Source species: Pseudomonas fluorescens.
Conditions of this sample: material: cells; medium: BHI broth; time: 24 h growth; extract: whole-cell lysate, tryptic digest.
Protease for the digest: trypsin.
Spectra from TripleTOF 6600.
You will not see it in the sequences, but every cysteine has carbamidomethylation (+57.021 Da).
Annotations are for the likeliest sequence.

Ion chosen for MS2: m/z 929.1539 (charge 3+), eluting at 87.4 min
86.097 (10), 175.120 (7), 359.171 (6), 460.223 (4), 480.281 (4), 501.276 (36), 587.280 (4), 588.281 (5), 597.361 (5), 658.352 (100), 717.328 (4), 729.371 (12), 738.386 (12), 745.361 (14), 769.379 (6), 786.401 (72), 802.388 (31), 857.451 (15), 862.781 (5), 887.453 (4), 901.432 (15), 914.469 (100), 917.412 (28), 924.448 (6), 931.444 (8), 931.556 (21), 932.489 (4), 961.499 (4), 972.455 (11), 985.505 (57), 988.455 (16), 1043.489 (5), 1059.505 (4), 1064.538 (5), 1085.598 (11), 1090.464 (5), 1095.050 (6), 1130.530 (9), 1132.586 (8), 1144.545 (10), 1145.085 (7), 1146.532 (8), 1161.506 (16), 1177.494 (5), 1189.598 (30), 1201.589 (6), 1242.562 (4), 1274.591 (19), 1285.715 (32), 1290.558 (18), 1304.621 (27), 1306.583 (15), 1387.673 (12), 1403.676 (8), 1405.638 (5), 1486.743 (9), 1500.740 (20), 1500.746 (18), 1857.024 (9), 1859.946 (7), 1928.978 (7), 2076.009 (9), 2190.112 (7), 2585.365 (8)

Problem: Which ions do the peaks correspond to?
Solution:
175.120	y1 +R
658.352	y6
786.401	y7 +Q
857.451	y8 +A
914.469	y9 +G
985.505	y10 +A
1132.586	y11 +F
1189.598	y12 +G
1304.621	y13 +D
1403.676	y14 +V
1500.746	y15 +P
2076.009	y20
1095.050	y21^2 +L
2585.365	y25
597.361	b6
1285.715	b12
769.379	y7-NH3
480.281	b5-H2O
587.280	internal-PVDGFA
86.097	immonium L/I

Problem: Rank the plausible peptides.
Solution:
1. SLPTVVLFKDGQPVDGFAGAQPESAVR, almost certain